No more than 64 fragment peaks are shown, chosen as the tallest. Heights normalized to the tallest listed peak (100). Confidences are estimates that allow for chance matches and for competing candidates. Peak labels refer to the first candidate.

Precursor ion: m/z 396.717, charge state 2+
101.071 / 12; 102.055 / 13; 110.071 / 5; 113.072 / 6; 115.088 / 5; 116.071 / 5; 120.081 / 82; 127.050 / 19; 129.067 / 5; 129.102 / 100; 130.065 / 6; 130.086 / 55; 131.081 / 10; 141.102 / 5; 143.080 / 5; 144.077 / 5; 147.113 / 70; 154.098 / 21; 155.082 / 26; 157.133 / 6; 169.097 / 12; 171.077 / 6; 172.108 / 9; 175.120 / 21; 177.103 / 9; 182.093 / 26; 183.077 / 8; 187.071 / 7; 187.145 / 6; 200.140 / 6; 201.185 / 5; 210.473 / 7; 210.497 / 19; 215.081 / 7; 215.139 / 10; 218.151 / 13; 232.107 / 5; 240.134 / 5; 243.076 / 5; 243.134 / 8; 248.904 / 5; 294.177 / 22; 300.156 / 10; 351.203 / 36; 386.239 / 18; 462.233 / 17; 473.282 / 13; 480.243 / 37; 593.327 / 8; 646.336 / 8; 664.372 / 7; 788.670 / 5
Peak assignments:
- a1+, 101.07
- Imm-E, 102.06
- Imm-F, 120.08
- y1-H2O+, 129.10
- y1-NH3+, 130.09
- y1+, 147.11
- a2+, 172.11
- b2-H2O+, 182.09
- b2-NH3+, 183.08
- int. EG, 187.07
- int. LE-CO, 215.14
- int. LE, 243.13
- y2+, 294.18
- int. LEG, 300.16
- y3+, 351.20
- y4-H2O+, 462.23
- y4+, 480.24
- y5+, 593.33
- y6+, 664.37
Best candidate: QALEGFK
Match probability: 99%
Next best: none found
Theoretical neutral mass: 791.4178 Da; Bond coverage: 6 of 6; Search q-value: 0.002; Neutral mass: 791.419 Da; Residues the ladder does not order: none

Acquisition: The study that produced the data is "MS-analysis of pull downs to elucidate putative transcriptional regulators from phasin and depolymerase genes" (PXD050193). The sample was obtained from Cupriavidus necator H16. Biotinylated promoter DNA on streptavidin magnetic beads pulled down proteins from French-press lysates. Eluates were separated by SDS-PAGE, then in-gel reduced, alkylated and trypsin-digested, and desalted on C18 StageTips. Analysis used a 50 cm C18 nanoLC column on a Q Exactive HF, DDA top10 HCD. Proteolysis was carried out with trypsin. Note that the instrument was Q Exactive HF. Where isotope peaks gave a fragment's charge, it was converted to its singly charged m/z.